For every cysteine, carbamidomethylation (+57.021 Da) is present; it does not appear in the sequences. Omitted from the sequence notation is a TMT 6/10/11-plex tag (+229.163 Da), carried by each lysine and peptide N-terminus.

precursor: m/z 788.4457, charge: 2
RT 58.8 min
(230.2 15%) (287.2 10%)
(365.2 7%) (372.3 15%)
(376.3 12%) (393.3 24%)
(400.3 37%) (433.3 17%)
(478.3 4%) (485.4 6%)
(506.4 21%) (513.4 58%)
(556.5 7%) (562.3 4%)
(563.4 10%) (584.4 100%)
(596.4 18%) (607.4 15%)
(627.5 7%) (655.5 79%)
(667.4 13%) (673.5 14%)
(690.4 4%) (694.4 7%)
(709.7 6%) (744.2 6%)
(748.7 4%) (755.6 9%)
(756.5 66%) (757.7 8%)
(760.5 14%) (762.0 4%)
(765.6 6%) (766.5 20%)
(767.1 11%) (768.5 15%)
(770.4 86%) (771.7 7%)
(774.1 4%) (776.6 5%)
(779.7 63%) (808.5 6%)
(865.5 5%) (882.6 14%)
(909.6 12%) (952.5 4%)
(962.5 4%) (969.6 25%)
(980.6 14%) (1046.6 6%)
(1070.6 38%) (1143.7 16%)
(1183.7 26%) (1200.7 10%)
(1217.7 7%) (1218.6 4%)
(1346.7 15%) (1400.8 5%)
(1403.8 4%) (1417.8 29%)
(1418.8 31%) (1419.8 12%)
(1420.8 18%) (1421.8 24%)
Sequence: YLTSNTAYGK (0.99)
PTMs: only the fixed ones | Molecular formula: C66[13C]8H116N14[15N]2O21 | Theoretical neutral mass: 1574.8710 Da | Mass error: +3.7 ppm | Explained intensity: 34% | Species: Homo sapiens
Peaks accounted for: 365.2 = a1, 376.3 = y1, 393.3 = b1, 433.3 = y2, 478.3 = a2, 485.4 = y7++, 506.4 = b2, 596.4 = y3, 607.4 = b3, 667.4 = y4, 694.4 = b4, 768.5 = y5, 779.7 = p-H2O++, 808.5 = b5, 865.5 = y6-NH3, 882.6 = y6, 909.6 = b6, 962.5 = b7-H2O, 969.6 = y7, 980.6 = b7, 1070.6 = y8, 1143.7 = b8, 1183.7 = y9, 1200.7 = b9

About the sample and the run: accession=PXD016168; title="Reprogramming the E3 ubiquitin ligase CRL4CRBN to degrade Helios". Sample species: Homo sapiens. Sample details: run type: fraction series; strain: Jurkat; material: cells; health: T-cell acute lymphoblastic leukemia cell line; time: 4 hours; tmt channels: vehicle (DMSO) x3, ALV1 1 µM, ALV2 1 µM; fraction: 10. The digest was prepared with trypsin. MS/MS on Orbitrap Fusion Lumos, fragmentation by CID. MS2 resolution: low (0.5 m/z tolerance).